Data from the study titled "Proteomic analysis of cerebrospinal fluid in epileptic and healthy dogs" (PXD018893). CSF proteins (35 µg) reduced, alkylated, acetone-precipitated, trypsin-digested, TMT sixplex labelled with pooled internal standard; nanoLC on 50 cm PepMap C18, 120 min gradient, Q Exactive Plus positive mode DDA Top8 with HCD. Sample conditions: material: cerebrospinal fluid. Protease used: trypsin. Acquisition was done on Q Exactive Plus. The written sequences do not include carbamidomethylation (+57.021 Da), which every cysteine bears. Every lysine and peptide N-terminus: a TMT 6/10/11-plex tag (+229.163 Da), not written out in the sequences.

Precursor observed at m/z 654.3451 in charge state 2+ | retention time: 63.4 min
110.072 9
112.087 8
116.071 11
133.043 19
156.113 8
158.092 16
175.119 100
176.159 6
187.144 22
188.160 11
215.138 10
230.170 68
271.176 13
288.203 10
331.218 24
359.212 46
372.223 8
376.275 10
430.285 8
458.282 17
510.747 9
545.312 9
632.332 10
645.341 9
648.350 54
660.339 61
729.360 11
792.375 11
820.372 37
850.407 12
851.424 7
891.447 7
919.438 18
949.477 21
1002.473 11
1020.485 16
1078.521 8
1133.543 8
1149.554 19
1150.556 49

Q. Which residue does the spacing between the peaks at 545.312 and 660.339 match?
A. Gap 115.027: asparagine (N) with deamidation, residue mass 115.027.

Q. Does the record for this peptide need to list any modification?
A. Yes; deamidation on N4.

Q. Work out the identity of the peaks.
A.
| m/z | ion |
|---|---|
| 175.12 | y1 |
| 288.20 | y2 |
| 648.35 | y5 |
| 850.41 | y7 |
| 949.48 | y8 |
| 359.21 | b1 |
| 458.28 | b2 |
| 545.31 | b3 |
| 660.34 | b4 |
| 820.37 | b5 |
| 919.44 | b6 |
| 1020.49 | b7 |
| 158.09 | y1-17 |
| 271.18 | y2-17 |
| 372.22 | y3-17 |
| 1002.47 | b7-18 |
| 331.22 | a1 |
| 430.29 | a2 |
| 792.38 | a5 |
| 891.45 | a6 |
| 645.34 | p-18^2 |
| 187.14 | TI-28 internal |
| 215.14 | TI internal |
| 112.09 | immonium R-17 |
| 133.04 | immonium C(cam) |
| 230.17 | intact tag |

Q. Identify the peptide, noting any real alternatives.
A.
1. EVSN[Deamidated]CVTIR	0.99

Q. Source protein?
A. Integral membrane protein 2 (A0A8C0PF88), residues 253 to 261 (other genes whose proteins hold it: 1).